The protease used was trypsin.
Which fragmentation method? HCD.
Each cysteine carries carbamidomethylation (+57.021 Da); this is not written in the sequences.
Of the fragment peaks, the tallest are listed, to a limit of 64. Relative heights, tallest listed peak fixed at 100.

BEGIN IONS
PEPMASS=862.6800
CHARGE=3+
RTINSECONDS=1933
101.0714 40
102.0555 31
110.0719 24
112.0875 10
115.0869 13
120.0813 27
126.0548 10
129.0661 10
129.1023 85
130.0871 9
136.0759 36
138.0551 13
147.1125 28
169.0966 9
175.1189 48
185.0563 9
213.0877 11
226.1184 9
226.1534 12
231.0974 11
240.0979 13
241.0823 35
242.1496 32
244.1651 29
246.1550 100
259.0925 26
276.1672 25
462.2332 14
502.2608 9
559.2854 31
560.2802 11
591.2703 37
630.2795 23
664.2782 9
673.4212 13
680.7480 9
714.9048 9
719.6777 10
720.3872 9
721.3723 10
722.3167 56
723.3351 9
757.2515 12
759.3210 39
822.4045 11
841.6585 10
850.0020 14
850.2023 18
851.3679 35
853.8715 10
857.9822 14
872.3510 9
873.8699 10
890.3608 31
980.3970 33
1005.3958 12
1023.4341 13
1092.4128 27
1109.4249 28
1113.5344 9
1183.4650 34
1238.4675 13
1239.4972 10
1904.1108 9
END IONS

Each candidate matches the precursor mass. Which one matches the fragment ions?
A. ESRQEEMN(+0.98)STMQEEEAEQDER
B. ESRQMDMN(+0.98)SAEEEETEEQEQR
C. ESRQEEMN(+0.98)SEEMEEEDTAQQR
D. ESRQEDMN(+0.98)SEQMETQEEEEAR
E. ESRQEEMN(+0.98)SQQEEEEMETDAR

It is E, ESRQEEMN(+0.98)SQQEEEEMETDAR. b and y ions matched to peaks: 6 for A, 2 for B, 6 for C, 3 for D and 14 for E.

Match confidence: 95%
Matched peaks: 101.0714 (imm. Q), 102.0555 (a(1)), 112.0875 (imm. R-NH3), 175.1189 (y(1)), 246.1550 (y(2)), 462.2332 (y(4)), 591.2703 (y(5)), 630.2795 (b(5)), 722.3167 (y(6)), 759.3210 (b(6)), 851.3679 (y(7)), 872.3510 (b(7)-H2O), 890.3608 (b(7)), 980.3970 (y(8)), 1005.3958 (b(8)), 1092.4128 (b(9)), 1109.4249 (y(9)), 1238.4675 (y(10))